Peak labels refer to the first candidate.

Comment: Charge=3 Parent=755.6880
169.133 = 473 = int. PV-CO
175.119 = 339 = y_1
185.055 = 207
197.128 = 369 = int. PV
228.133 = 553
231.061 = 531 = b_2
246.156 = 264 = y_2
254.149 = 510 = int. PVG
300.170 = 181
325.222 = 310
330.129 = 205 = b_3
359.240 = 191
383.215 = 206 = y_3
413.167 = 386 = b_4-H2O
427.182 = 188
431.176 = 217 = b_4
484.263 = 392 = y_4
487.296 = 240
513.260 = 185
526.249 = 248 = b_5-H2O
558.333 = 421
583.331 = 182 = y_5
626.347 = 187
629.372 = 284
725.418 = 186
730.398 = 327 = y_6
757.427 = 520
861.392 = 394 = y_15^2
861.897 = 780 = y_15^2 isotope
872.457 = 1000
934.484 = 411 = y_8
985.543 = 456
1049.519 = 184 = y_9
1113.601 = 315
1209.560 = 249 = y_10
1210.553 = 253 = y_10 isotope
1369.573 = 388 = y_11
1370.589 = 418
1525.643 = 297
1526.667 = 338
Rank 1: N(deam)DVTLPVGVC(cam)C(cam)DGFFVTHAR 98%
Mods: deamidation on N1, carbamidomethylation on C10 and carbamidomethylation on C11; Elemental formula: C98H149N27O31S2; Theoretical neutral mass: 2264.0354 Da; Mass error: +3.0 ppm; Explained intensity: 53%; Backbone bonds with an ion: 14 of 19; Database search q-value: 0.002

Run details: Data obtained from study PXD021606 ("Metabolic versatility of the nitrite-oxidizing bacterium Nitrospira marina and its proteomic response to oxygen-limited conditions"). Taxonomy: Nitrospira marina Nb-295. Experimental condition: strain: Nb-295; material: cells. Proteins were digested with trypsin. The spectra were recorded on Q Exactive.